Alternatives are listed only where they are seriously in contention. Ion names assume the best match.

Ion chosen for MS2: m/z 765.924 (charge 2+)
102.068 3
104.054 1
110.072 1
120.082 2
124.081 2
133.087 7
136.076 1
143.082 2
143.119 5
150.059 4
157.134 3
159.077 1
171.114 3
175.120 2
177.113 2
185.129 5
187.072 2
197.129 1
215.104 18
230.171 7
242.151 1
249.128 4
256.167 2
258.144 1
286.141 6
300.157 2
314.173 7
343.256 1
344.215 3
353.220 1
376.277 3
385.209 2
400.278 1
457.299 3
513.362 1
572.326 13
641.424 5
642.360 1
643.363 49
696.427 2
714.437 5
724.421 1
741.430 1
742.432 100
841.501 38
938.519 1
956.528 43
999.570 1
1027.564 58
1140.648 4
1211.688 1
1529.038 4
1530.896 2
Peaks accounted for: 150.059 -> y1, 249.128 -> y2, 344.215 -> b1, 457.299 -> b2, 572.326 -> b3, 643.363 -> b4, 742.432 -> b5, 841.501 -> b6, 956.528 -> b7, 1027.564 -> b8, 1140.648 -> b9, 1211.688 -> b10, 724.421 -> b5-H2O, 938.519 -> b7-H2O, 714.437 -> a5, 999.570 -> a8, 143.082 -> int(AA), 143.119 -> int(AV-CO), 157.134 -> int(AI-CO), 159.077 -> int(DA-CO), 171.114 -> int(AV), 185.129 -> int(AI), 187.072 -> int(DA), 215.104 -> int(VD), 242.151 -> int(AAV), 256.167 -> int(AIA), 286.141 -> int(DAV), 300.157 -> int(IDA), 314.173 -> int(VVD), 385.209 -> int(DAVV), 104.054 -> immonium M, 230.171 -> whole tag
Candidate: [TMT6plex]-NIDAVVDAIAAVM - 99%
PTMs: a TMT 6/10/11-plex tag on the N-terminus
Calculated mass: 1529.8326 Da
Cleavages seen: 12 of 12
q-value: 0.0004
Precursor neutral mass: 1529.833 Da
Residues the ladder does not order: none

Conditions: Species of origin: Cupriavidus necator H16. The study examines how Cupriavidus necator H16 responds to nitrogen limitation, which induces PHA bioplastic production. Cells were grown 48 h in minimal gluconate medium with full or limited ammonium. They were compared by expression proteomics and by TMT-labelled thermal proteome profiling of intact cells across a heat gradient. The sample: strain: H16; material: cells. Proteolysis: trypsin. Acquired on Q Exactive. Note that fragments of known charge are reported as if singly charged.